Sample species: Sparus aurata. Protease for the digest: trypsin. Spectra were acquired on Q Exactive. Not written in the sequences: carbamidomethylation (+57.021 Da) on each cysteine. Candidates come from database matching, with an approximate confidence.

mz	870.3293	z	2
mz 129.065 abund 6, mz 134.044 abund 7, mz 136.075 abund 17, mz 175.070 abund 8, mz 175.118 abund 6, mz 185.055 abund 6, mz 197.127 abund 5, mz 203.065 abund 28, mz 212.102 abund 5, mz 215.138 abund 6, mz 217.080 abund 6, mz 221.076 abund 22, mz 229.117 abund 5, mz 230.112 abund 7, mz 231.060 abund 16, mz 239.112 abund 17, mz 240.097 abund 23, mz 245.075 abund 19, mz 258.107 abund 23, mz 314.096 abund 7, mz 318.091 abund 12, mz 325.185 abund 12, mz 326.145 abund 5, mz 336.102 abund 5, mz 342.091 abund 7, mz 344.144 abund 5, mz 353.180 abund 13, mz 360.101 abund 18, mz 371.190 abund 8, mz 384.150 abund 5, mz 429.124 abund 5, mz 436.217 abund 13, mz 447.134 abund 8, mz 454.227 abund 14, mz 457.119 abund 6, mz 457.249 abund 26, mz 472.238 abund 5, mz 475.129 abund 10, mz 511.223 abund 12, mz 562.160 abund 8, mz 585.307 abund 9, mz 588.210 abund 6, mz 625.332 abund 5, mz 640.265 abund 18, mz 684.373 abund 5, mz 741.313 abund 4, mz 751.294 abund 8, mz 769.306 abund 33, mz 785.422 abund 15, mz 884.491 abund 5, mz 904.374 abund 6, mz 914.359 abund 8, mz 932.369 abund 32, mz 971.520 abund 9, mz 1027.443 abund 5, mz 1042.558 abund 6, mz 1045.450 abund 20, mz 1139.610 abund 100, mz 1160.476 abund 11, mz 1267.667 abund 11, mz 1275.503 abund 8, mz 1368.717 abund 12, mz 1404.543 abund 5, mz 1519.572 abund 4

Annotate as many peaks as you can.
b7	769.306
b8	932.369
y2-H2O	203.065
y2	221.076
b9	1045.450
internal DDE	360.101
b6	640.265
b2	239.112
Imm-Y	136.075
b5	511.223
y3-H2O	318.091
b10	1160.476
internal DDED	475.129
b8-H2O	914.359
y4-H2O	447.134
b7-H2O	751.294
b11	1275.503
y5-H2O	562.160
y1	134.044
internal DDE-H2O	342.091
a8	904.374
b9-H2O	1027.443
b12	1404.543
internal LDD	344.144
y3	336.102
b3	326.145
a7	741.313
b13	1519.572

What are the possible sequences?
THSNAEEYLDDEDSD
Match probability: 99%
Alternatives: n/a

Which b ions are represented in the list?
b2, b3, b5, b6, b7, b8, b9, b10, b11, b12 and b13.

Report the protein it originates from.
Osteoclast-stimulating factor 1 (OSTF1, A0A671UW34), residues 200 to 214.

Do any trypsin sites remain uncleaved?
No missed sites.

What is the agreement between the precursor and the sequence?
By calculation the m/z is 870.3294, which means an error of -0.1 ppm.